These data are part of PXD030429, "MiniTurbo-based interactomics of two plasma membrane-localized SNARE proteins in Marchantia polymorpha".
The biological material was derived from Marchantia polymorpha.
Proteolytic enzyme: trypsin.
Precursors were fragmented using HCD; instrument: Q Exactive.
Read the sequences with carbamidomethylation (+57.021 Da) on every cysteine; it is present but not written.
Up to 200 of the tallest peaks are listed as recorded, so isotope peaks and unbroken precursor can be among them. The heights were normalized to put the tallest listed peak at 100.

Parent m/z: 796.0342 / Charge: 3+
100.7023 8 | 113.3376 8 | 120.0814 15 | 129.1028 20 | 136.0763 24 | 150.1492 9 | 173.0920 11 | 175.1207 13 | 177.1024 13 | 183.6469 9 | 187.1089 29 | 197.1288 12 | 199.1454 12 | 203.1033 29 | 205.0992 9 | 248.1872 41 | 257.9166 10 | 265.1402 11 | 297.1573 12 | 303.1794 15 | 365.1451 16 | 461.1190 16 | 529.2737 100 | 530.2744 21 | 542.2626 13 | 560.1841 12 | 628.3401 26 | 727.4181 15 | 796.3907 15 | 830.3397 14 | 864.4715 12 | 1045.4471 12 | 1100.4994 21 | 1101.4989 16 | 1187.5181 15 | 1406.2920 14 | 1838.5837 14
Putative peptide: SPEDRGPPTYVDDDDVVPEQR (very likely, 90%)
Mods: none; Chemical formula: C100H152N28O40; Theoretical neutral mass: 2385.0721 Da; Intensity explained: 50%; Stretches of unproven order: S1-Y10, P18-E19
Peak annotations: 136.0763 [imm. Y], 175.1207 [y1], 197.1288 [int VP], 199.1454 [int VV], 265.1402 [y4++], 303.1794 [y2], 461.1190 [int DDDD], 529.2737 [y4], 530.2744 [y4 13C], 628.3401 [y5], 727.4181 [y6], 830.3397 [b15++], 1100.4994 [b10], 1101.4989 [b10 13C], 1187.5181 [y10]